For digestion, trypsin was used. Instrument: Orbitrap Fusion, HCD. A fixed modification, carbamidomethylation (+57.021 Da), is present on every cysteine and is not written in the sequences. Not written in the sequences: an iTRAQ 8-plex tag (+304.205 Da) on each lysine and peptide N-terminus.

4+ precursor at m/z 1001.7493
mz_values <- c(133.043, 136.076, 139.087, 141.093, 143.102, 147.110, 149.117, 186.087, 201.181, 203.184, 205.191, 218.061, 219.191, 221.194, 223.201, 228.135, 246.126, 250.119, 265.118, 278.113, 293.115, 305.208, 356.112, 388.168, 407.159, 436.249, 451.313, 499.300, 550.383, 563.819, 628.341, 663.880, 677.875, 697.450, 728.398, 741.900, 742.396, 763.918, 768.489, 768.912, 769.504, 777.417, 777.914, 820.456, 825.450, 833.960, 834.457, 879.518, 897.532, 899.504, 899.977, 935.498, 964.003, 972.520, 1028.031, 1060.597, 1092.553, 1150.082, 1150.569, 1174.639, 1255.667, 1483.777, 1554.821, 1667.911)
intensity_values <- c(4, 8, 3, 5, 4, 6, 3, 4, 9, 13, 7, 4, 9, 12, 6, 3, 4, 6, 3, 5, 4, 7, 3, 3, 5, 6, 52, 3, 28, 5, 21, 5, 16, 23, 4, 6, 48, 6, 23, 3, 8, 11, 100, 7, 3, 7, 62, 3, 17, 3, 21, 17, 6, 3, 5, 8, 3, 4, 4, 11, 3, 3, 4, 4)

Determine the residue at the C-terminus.
It is lysine (K).

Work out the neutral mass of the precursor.
Result 4002.968 Da; calc: (m/z − 1.00728) × 4.

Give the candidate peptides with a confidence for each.
MKEEEVEALMAGQEDSNGCINYEAFVK
Estimated confidence: confident
Competing matches: none in contention

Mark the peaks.
133.043 = immonium C(cam); 136.076 = immonium Y; 186.087 = internal GQ; 228.135 = internal IN; 250.119 = internal NY-CO; 278.113 = internal NY; 436.249 = b1; 451.313 = y1; 499.300 = b3²⁺; 550.383 = y2; 563.819 = b4²⁺; 628.341 = b5²⁺; 677.875 = b6²⁺; 697.450 = y3; 742.396 = b7²⁺; 768.489 = y4; 768.912 = b8-H2O²⁺; 777.914 = b8²⁺; 825.450 = b9-H2O²⁺; 834.457 = b9²⁺; 879.518 = y5-H2O; 897.532 = y5; 899.977 = b10²⁺; 935.498 = b11²⁺; 964.003 = b12²⁺; 1028.031 = b13²⁺; 1060.597 = y6; 1092.553 = b14²⁺; 1174.639 = y7; 1255.667 = b5; 1483.777 = b7; 1554.821 = b8; 1667.911 = b9

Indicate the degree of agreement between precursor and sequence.
The calculated m/z is 1001.7518, so the error is -2.5 ppm.

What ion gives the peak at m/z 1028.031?
Peak at m/z 1028.031, assigned b13²⁺: the first 13 residues (MKEEEVEALMAGQ), charge 2+.